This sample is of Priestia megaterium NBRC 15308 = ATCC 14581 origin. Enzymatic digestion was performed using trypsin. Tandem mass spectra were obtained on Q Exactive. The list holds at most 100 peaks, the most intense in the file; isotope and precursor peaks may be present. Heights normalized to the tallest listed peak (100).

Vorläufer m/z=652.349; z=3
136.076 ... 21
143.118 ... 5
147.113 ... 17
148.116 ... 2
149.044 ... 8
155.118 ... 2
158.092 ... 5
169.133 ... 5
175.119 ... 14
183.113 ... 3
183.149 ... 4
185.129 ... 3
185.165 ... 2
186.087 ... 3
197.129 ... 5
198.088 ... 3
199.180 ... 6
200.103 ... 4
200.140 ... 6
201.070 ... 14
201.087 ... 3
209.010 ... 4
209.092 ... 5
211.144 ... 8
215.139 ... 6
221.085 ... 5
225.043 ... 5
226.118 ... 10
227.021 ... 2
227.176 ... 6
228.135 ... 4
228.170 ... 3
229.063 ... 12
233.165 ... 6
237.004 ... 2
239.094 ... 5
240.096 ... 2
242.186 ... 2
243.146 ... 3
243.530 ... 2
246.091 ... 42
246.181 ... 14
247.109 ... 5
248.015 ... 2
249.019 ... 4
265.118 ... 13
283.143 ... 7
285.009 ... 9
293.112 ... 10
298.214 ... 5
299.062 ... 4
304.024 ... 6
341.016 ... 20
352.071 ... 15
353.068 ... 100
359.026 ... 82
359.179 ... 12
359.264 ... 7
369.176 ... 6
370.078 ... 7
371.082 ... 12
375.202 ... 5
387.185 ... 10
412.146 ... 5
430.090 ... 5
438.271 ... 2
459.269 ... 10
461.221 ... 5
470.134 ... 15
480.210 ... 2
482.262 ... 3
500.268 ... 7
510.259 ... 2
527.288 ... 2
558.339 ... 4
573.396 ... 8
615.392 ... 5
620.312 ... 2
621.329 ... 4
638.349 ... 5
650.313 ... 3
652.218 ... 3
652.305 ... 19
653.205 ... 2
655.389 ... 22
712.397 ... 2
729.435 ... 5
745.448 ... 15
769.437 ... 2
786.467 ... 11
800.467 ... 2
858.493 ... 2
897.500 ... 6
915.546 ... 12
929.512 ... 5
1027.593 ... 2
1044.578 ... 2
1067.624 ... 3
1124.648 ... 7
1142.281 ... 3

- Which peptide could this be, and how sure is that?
  MNLFYNKEGIGDTLIVK [high, 99%]

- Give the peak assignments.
  246.091 is b2, 136.076 is imm. Y, 147.113 is y1, 745.448 is y7, 246.181 is y2, 359.179 is b3, 229.063 is b2-NH3, 915.546 is y9, 573.396 is y5, 359.264 is y3, 228.170 is y2-H2O, 148.116 is y1 M+1

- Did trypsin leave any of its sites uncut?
  The peptide has 1, after K7.

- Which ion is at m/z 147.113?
  Ion y1 is the peak at m/z 147.113: the last residue (K), charge 1+.

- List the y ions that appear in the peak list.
  y1, y2, y3, y5, y7 and y9.